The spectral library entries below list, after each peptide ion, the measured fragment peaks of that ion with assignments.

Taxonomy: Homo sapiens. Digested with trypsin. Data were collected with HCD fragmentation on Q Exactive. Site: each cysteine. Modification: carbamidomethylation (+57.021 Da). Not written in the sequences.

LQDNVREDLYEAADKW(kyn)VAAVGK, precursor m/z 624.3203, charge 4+
#1 101.071=15 = imm(Q)
#2 102.055=23 = imm(E)
#3 129.102=81 = y(1)-H2O
#4 130.086=16 = y(1)-NH3
#5 131.118=69
#6 136.076=73 = imm(Y)
#7 147.113=34 = y(1)
#8 159.113=11
#9 174.055=11
#10 175.119=12
#11 186.124=21 = y(2)-H2O
#12 187.108=13 = y(2)-NH3
#13 204.134=100 = y(2)
#14 208.097=12
#15 225.123=31 = b(2)-NH3
#16 226.118=14
#17 242.150=43 = b(2)
#18 244.129=16 = internal DK
#19 303.202=33 = y(3)
#20 315.166=11 = internal ADK
#21 374.239=20 = y(4)
#22 431.761=19 = y(8)++
#23 445.276=38 = y(5)
#24 466.228=12
#25 489.778=11
#26 490.271=17
#27 544.345=29 = y(6)
#28 548.317=11
#29 560.312=36 = y(11)++
#30 592.840=18
#31 609.345=14
#32 642.352=11
#33 664.842=18
#34 675.346=17 = y(18)+++
#35 688.331=20 = b(11)++
#36 713.368=14 = y(19)+++
#37 729.039=34
#38 729.312=13
#39 734.418=49 = y(7)
#40 746.378=13
#41 751.708=97 = y(20)+++
#42 771.725=16
#43 788.720=54
#44 790.733=50
#45 794.394=62 = y(21)+++
#46 814.409=19
#47 840.347=15
#48 842.401=30
#49 862.511=12 = y(8)
#50 868.502=12
#51 953.431=29 = b(8)-NH3
#52 970.456=24 = b(8)
#53 977.546=20 = y(9)
#54 1005.463=23
#55 1048.579=18 = y(10)
#56 1083.540=12 = b(9)
#57 1084.544=12 = b(9) isotope
#58 1119.616=20 = y(11)
#59 1134.504=29
#60 1245.538=11
#61 1262.556=12
#62 1276.577=14
#63 1391.607=17
#64 1519.661=12
Reliability: 90%

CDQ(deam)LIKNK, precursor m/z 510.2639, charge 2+
#1 102.055=6
#2 110.072=9
#3 116.016=6
#4 129.102=100 = y(1)-H2O
#5 130.086=30 = y(1)-NH3
#6 133.043=43 = a(1)
#7 136.076=10
#8 146.060=19
#9 147.113=41 = y(1)
#10 157.061=7
#11 174.055=19
#12 175.119=12
#13 185.056=18
#14 209.092=5
#15 226.118=19
#16 230.059=23
#17 234.145=8
#18 242.186=11 = internal IK
#19 243.133=7 = internal Q(deam)L
#20 243.146=8 = y(2)-H2O
#21 244.129=12 = y(2)-NH3
#22 245.077=7 = internal DQ(deam)
#23 248.070=11 = a(2)
#24 252.170=5
#25 259.038=9
#26 261.156=51 = y(2)
#27 276.065=50 = b(2)
#28 284.656=6
#29 313.165=6
#30 358.161=12 = internal DQ(deam)L
#31 363.729=5
#32 371.239=10 = y(3)-H2O
#33 372.223=11 = y(3)-NH3
#34 388.081=7 = b(3)-NH3
#35 389.250=39 = y(3)
#36 405.107=62 = b(3)
#37 480.242=14
#38 490.195=9 = a(4)
#39 492.213=6
#40 492.746=5
#41 500.181=6 = b(4)-H2O
#42 500.760=14
#43 501.257=18 = precursor-H2O++
#44 501.750=14 = precursor-NH3++
#45 502.334=27 = y(4)
#46 518.191=28 = b(4)
#47 567.299=5
#48 615.419=20 = y(5)
#49 624.323=5
#50 625.325=9
#51 654.349=7
#52 664.339=6
#53 681.343=9
#54 682.344=17
#55 698.367=24
#56 699.371=50
#57 714.864=5
#58 715.364=5
#59 726.448=9
#60 744.460=27 = y(6)
#61 797.370=5
#62 859.486=17 = y(7)
#63 872.417=15
#64 890.437=7
Reliability: 99%

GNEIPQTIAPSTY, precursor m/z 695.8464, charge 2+
#1 101.071=8 = imm(Q)
#2 102.055=11 = imm(E)
#3 110.071=11
#4 115.087=4
#5 120.081=14
#6 127.050=5
#7 129.102=23
#8 130.086=5
#9 136.075=16 = imm(Y)
#10 141.102=6 = internal AP-CO
#11 147.112=6
#12 155.045=14 = b(2)-NH3
#13 157.133=5
#14 165.054=6
#15 169.097=8 = internal AP
#16 172.071=53 = b(2)
#17 175.119=7
#18 182.081=20 = y(1)
#19 185.092=8 = internal PS
#20 189.087=7 = internal ST
#21 197.128=7 = internal TI-H2O
#22 215.139=6 = internal TI
#23 226.119=23 = internal PQ
#24 243.134=6 = internal EI
#25 256.129=5 = internal APS
#26 265.118=15 = y(2)-H2O
#27 268.129=9 = internal PST-H2O
#28 273.119=6 = a(3)
#29 283.128=20 = y(2)
#30 284.087=36 = b(3)-NH3
#31 286.139=8 = internal PST
#32 301.114=100 = b(3)
#33 303.877=7
#34 309.155=21 = internal PQT-H2O
#35 327.166=27 = internal PQT
#36 339.166=6 = internal NEI-H2O
#37 351.165=7
#38 357.177=9 = internal NEI
#39 369.175=7
#40 380.191=7
#41 386.202=5 = a(4)
#42 396.223=5
#43 397.172=7 = b(4)-NH3
#44 398.203=6
#45 412.255=4
#46 414.198=11 = b(4)
#47 422.240=13
#48 431.191=4
#49 440.249=14 = internal IPQT
#50 449.202=5 = y(4)-H2O
#51 467.213=45 = y(4)
#52 483.291=10
#53 493.276=19
#54 502.228=6
#55 511.287=22 = internal PQTIA
#56 538.250=35 = y(5)
#57 608.339=4 = internal PQTIAP
#58 722.345=4 = b(7)-H2O
#59 740.353=5 = b(7)
#60 777.285=4
#61 836.410=4 = b(8)-NH3
#62 959.479=5 = y(9)-H2O
#63 977.492=15 = y(9)
#64 1192.596=4
Reliability: 99%